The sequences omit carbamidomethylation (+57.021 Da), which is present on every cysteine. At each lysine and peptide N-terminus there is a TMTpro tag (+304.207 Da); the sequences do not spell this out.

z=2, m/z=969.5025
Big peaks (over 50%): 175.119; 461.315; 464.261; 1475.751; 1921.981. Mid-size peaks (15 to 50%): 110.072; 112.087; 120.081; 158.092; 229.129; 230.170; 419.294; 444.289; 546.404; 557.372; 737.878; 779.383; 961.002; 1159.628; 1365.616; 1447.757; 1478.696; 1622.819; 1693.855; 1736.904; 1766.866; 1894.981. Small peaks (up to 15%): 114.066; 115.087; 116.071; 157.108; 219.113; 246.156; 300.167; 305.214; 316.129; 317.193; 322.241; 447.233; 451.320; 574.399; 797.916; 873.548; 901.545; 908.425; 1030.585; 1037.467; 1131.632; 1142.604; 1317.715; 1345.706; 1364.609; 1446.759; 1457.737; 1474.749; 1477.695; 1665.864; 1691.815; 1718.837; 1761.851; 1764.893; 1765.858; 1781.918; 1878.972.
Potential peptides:
  RLPTEEEWEFAAR - 0.99
Elemental formula: C81[13C]7H133N21[15N]2O26; Monoisotopic mass: 1936.9968 Da; Mass error: -3.3 ppm; Matched intensity: 49%; Bonds covered: 10 of 12; From protein: Inactive C-alpha-formylglycine-generating enzyme 2 (SUMF2, Q8NBJ7); Organism: Homo sapiens; Observed mass: 1936.990 Da; Order not fixed by the main ion series: P3-E5
Identified fragments:
175.119: y1 +R
246.156: y2 +A
317.193: y3 +A
464.261: y4 +F
779.383: y6 +WE
908.425: y7 +E
1037.467: y8 +E
1364.609: y11 +PTE
1477.695: y12 +L
461.315: b1 +R
574.399: b2 +L
901.545: b5 +PTE
1030.585: b6 +E
1159.628: b7 +E
1345.706: b8 +W
1474.749: b9 +E
737.878: b9++
157.108: y1-H2O
158.092: y1-NH3
229.129: y2-NH3
300.167: y3-NH3
447.233: y4-NH3
557.372: b2-NH3
1142.604: b7-NH3
546.404: a2
873.548: a5
1131.632: a7
1317.715: a8
1446.759: a9
219.113: internal FA
316.129: internal EW
112.087: imm R-NH3
120.081: imm F
305.214: cleaved tag

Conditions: The sample under study is from Homo sapiens. The study profiled the effects of 46 drugs and 8 tool compounds with different levels of liver-injury concern on the secretome of HepaRG hepatocyte-like cells, using TMT-based proteomics. Intracellular thermal proteome profiling was used to link dysregulated mechanisms to extracellular markers. Sample details: strain: HepaRG. Protease used: trypsin.